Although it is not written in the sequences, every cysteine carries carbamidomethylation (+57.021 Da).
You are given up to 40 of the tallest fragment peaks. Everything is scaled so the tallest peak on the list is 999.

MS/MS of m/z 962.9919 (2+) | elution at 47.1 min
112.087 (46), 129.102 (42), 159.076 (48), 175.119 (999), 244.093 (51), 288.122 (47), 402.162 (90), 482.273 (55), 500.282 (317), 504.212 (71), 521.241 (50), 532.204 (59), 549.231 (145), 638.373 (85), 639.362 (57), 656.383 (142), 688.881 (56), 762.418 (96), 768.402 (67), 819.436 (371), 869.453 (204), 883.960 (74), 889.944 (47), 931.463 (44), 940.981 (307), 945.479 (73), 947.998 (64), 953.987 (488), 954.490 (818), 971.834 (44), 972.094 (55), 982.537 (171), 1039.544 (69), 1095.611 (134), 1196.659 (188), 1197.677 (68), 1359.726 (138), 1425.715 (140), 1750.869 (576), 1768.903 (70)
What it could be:
* SAENFYTLLTERPLDR, probability 0.90
Calculated mass: 1923.9690 Da | Intensity explained: 85% | Observed mass: 1923.969 Da
Annotation: y1 at 175.119, precursor-NH3²⁺ at 954.490, b15 at 1750.869, precursor-H2O²⁺ at 953.987, y13²⁺ at 819.436, y4 at 500.282, y7-NH3 at 869.453, y10-NH3 at 1196.659, y8-NH3 at 982.537, b5 at 549.231, y5 at 656.383, b12 at 1425.715, y11-NH3 at 1359.726, y9-NH3 at 1095.611, y12²⁺ at 762.418, b4 at 402.162, y5-H2O at 638.373, y14²⁺ at 883.960, y6-NH3 at 768.402, b5-NH3 at 532.204, y5-NH3 at 639.362, y11²⁺ at 688.881, y4-H2O at 482.273, int(EN) at 244.093, b2 at 159.076, b3 at 288.122, imm(R-NH3) at 112.087

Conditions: Sample conditions: run type: standard. Fragmentation used: HCD. Material: synthetic peptides.